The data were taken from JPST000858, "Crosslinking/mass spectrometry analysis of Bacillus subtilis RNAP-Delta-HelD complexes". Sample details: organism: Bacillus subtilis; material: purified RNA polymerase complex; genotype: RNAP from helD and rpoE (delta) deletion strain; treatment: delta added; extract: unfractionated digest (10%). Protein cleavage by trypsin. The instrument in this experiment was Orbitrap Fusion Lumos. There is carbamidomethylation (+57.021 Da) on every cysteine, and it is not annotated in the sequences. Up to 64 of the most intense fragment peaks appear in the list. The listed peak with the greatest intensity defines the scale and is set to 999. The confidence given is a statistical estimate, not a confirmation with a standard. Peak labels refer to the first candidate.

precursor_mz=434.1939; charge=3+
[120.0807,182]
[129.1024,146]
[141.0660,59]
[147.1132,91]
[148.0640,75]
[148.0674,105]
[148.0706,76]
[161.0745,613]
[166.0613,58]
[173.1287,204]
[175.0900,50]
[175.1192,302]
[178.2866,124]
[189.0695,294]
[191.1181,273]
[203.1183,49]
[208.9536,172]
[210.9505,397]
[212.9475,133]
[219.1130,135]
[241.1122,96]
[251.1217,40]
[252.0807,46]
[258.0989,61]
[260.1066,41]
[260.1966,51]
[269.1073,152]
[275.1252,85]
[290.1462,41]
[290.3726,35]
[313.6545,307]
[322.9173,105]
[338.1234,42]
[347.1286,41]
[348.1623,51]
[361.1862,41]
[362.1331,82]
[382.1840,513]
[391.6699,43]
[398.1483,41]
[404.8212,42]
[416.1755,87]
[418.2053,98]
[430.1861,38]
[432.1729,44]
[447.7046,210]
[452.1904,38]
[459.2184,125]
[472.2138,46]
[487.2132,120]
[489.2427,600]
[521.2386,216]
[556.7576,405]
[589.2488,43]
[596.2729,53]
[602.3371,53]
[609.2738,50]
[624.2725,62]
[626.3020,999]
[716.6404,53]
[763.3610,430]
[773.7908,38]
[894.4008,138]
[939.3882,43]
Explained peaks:
- 175.1192: y1
- 290.1462: y2
- 418.2053: y3
- 489.2427: y4
- 626.3020: y5
- 313.6545: y5^2
- 763.3610: y6
- 382.1840: y6^2
- 894.4008: y7
- 447.7046: y7^2
- 521.2386: y8^2
- 556.7576: y9^2
- 189.0695: b2
- 260.1066: b3
- 472.2138: y4-NH3
- 609.2738: y5-NH3
- 161.0745: a2
- 191.1181: internal-AF-CO
- 219.1130: internal-AF
- 241.1122: internal-MH-CO
- 269.1073: internal-MH
- 275.1252: internal-HH
- 416.1755: internal-FMH
- 452.1904: internal-HAQD
- 487.2132: internal-AFMH
- 120.0807: Imm-F
Potential peptides:
* GMAFMHHAQDR: confident, 99%
Mods: none
Formula: C54H81N19O15S2
Calculated monoisotopic mass: 1299.5601 Da
Intensity explained: 68%
Cleavages seen: 9 of 10
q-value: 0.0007